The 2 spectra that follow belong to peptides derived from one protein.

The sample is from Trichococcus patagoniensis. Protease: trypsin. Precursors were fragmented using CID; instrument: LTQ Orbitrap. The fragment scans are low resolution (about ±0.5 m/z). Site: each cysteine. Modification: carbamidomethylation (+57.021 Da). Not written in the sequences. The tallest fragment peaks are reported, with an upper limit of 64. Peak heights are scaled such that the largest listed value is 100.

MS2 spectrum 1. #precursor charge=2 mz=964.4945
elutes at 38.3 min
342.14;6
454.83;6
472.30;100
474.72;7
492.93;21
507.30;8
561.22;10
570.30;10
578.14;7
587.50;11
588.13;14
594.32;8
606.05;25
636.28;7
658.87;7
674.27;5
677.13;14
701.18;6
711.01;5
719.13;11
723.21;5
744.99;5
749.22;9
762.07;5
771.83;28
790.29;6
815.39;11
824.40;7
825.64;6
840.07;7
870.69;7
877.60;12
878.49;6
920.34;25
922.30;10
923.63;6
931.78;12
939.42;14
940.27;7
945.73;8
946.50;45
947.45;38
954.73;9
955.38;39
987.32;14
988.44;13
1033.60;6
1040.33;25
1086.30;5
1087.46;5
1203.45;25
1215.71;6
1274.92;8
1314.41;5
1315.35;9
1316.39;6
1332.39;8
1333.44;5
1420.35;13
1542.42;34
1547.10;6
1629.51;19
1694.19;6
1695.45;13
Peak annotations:
y6: 636.28
y7: 749.22
y8: 877.60
y9: 1040.33
y10: 1203.45
y11^2: 658.87
y12^2: 723.21
y13: 1542.42
y13^2: 771.83
y14: 1629.51
y14^2: 815.39
b6-18: 594.32
parent-18^2: 955.38
y8 M+1: 878.49
Top candidate: QGISPELYYQITGTTEK
Reliability: very high, 99%

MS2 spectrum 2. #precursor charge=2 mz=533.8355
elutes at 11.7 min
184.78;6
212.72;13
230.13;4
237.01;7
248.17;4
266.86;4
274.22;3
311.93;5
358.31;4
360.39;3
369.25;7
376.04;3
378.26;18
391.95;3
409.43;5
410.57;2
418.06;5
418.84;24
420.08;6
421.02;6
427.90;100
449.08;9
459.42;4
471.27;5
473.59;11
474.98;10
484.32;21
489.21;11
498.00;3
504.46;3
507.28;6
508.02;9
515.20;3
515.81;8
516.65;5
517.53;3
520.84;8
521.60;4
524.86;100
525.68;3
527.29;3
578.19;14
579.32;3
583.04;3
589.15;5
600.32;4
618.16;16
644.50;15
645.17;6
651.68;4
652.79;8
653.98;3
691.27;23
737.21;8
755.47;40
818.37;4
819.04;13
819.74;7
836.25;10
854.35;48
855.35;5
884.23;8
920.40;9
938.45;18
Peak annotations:
y2: 248.17
y3: 376.04
y4: 489.21
y5: 618.16
y6: 755.47
y6^2: 378.26
y7: 854.35
y7^2: 427.90
y8^2: 484.32
b4: 449.08
b5: 578.19
b6: 691.27
b8: 920.40
y4-18: 471.27
y5-18: 600.32
y6-18: 737.21
y7-18^2: 418.84
parent-18^2: 524.86
b5 M+1: 579.32
y7 M+1: 855.35
Top candidate: VIVHEIKTK
Reliability: very high, 99%

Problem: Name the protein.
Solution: Trigger factor (tig, A0A2T5ILQ5).

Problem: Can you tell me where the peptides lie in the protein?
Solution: VIVHEIKTK (236-244), QGISPELYYQITGTTEK (327-343).

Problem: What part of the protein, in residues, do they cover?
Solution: Residue count: 26 covered of 426 total (6%).